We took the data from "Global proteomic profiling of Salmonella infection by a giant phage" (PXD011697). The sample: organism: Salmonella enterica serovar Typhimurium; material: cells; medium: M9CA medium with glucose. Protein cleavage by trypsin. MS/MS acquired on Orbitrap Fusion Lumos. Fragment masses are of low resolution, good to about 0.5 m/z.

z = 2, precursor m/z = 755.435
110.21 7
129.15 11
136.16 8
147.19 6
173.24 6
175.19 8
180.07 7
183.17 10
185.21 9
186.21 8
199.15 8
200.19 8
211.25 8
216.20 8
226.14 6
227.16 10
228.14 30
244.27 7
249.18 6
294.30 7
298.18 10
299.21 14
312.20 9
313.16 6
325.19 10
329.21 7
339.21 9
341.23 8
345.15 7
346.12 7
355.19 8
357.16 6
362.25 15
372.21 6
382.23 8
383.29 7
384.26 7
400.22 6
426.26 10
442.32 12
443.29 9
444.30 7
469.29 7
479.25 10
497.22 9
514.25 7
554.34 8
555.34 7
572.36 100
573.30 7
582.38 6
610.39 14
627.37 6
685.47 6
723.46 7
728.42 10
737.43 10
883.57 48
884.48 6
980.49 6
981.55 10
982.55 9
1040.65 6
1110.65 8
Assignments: 129.15 -> y1-H2O; 147.19 -> y1; 200.19 -> a2; 211.25 -> b2-NH3; 228.14 -> b2; 299.21 -> b3; 345.15 -> y3-NH3; 362.25 -> y3; 372.21 -> a4; 382.23 -> b4-H2O; 400.22 -> b4; 442.32 -> y8++; 497.22 -> b6-NH3; 514.25 -> b6; 554.34 -> y5-H2O; 572.36 -> y5; 573.30 -> y5 isotope; 610.39 -> b7-NH3; 627.37 -> b7; 685.47 -> y6; 883.57 -> y8; 884.48 -> y8 isotope; 1110.65 -> y11
First choice: INATGGLPTIPINTK (near certain, 99%)
Mods: none
Molecular formula: C67H116N18O21
Calculated monoisotopic mass: 1508.8562 Da
Explained intensity: 52%
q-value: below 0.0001